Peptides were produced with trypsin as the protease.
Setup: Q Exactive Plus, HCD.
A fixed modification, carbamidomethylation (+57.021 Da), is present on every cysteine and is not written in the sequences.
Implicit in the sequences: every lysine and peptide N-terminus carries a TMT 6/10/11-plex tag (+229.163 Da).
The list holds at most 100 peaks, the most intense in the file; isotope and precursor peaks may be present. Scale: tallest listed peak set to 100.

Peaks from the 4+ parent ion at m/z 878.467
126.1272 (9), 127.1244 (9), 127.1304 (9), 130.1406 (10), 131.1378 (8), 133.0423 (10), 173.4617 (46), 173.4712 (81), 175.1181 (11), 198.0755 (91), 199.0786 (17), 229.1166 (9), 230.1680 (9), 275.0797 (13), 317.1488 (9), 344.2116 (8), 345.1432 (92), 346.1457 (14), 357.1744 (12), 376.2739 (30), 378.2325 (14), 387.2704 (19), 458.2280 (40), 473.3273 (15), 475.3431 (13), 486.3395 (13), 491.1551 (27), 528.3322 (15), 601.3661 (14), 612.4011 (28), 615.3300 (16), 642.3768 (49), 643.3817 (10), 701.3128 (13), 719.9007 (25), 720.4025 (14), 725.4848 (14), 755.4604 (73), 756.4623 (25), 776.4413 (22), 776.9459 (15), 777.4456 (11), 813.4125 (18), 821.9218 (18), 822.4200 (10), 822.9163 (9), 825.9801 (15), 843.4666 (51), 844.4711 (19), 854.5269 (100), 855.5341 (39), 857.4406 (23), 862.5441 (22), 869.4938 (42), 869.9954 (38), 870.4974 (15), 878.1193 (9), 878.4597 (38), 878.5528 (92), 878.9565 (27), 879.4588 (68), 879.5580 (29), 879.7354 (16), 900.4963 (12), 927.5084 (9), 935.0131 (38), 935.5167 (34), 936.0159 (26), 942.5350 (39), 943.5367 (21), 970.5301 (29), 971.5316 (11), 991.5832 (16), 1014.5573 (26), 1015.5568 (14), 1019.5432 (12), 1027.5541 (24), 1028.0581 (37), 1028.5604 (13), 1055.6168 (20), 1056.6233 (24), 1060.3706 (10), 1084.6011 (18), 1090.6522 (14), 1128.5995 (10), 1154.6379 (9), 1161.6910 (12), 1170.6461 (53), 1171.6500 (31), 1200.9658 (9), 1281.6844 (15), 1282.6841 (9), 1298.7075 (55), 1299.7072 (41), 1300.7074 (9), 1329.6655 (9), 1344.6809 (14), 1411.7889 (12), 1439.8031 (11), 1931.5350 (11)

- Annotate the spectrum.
  376.27 y1, 475.34 y2, 612.40 y3, 725.48 y4, 862.54 y5, 991.58 y6, 1090.65 y7, 1161.69 y8, 719.90 y10++, 776.44 y11++, 825.98 y12++, 869.49 y13++, 935.01 y14++, 970.53 y15++, 1027.55 y16++, 344.21 b1, 528.33 b3, 642.38 b4, 755.46 b5, 854.53 b6, 1014.56 b7, 1128.60 b8, 1344.68 b10, 491.16 internal CNTD, 133.04 C(cam) immonium, 230.17 cleaved tag, 126.13 tag reporter, 127.12 tag reporter, 127.13 tag reporter, 130.14 tag reporter, 131.14 tag reporter, 643.38 b4 iso1, 720.40 y10++ iso1, 756.46 b5 iso1, 776.95 y11++ iso1, 777.45 y11++ iso2, 855.53 b6 iso1, 870.00 y13++ iso1, 870.50 y13++ iso2, 935.52 y14++ iso1, 936.02 y14++ iso2, 1015.56 b7 iso1, 1028.06 y16++ iso1, 1028.56 y16++ iso2

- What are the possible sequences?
  NIANLVCNTDLNAMSVINYAVEHLHVK
ID confidence: very high
Other contenders: none

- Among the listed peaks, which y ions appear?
  y1, y2, y3, y4, y5, y6, y7, y8, y10, y11, y12, y13, y14, y15 and y16.